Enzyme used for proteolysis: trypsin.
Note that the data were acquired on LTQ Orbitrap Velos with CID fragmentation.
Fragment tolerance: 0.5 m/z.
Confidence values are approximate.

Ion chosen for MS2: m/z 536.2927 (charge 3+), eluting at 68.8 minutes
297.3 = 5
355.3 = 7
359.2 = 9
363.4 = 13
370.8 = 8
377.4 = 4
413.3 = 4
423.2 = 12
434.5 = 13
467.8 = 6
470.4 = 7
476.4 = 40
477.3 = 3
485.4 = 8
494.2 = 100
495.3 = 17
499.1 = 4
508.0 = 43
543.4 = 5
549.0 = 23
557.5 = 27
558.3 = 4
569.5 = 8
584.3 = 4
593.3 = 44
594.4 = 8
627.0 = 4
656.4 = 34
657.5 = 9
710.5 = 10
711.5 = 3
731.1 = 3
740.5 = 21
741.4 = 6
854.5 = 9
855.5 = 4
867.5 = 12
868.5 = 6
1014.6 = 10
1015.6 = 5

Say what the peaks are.
  423.2 y3 +FEK
  494.2 y4 +A
  593.3 y5 +V
  297.3 y5++
  740.5 y6 +F
  370.8 y6++
  854.5 y7 +N
  476.4 y8++ +P
  569.5 y9++ +W
  627.0 y10++ +D
  355.3 b3 +KLI
  470.4 b4 +D
  656.4 b5 +W
  377.4 b6++ +P
  867.5 b7 +N
  434.5 b7++
  1014.6 b8 +F
  508.0 b8++
  557.5 b9++ +V
  495.3 y4 isotope
  594.4 y5 isotope
  657.5 b5 isotope
  741.4 y6 isotope
  855.5 y7 isotope
  868.5 b7 isotope
  1015.6 b8 isotope

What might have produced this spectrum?
KLIDWPNFVAFEK, probability 0.99

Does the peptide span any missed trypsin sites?
Cleavage did not occur after K1; the total is 1.